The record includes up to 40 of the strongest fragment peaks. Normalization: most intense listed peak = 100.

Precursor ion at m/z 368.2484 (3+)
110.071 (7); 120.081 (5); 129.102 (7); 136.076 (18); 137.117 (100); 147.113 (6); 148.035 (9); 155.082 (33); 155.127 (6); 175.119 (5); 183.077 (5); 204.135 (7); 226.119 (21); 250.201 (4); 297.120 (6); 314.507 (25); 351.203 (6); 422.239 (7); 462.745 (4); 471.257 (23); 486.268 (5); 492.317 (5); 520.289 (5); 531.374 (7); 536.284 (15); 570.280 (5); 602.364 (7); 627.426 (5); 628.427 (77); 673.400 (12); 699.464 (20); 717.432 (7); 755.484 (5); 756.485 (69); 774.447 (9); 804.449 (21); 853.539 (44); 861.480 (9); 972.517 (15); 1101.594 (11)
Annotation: {"y1-H2O": 137.117, "y1": 155.127, "internal-PGA": 226.119, "b2": 250.201, "y4": 531.374, "internal-PGAPLR[Label:13C(6)15N(4)]": 602.364, "y5": 628.427, "y6": 699.464, "y7": 756.485, "y8": 853.539}
ID: LK[Label:13C(6)15N(2)]PGAPLR[Label:13C(6)15N(4)]PK[Label:13C(6)15N(2)] [0.99]
Modified residues: a heavy SILAC label on K2, a heavy SILAC label on R8 and a heavy SILAC label on K10
Molecular formula: C32[13C]18H89N7[15N]8O11
Precursor error: +0.1 ppm
Bonds covered: 6 of 9
From protein: Filamin-A (FLNA, P21333)
Protein's organism: Homo sapiens
Residues whose order the peaks leave open: L1-K2, L7-P9

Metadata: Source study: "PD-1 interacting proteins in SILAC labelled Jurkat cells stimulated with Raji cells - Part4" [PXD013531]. The sample derives from Homo sapiens. The study identifies proteins that interact with PD-1 in Jurkat T cells expressing Twin-Strep-tagged PD-1 after contact with SILAC heavy-labelled Raji B cells, expressing or lacking PD-L1, that present the superantigen SEE. Cells were analysed before stimulation and after 2 min of stimulation, in three independent replicates. Sample conditions: strain: Jurkat T cells with heavy-labelled Raji B cells; material: PD-1-OST affinity-purified complexes from cell lysate; extract: Strep-Tactin affinity purification. Digestion of the proteins employed trypsin. Acquired on Orbitrap Fusion Lumos. Note that fragments of known charge are reported as if singly charged.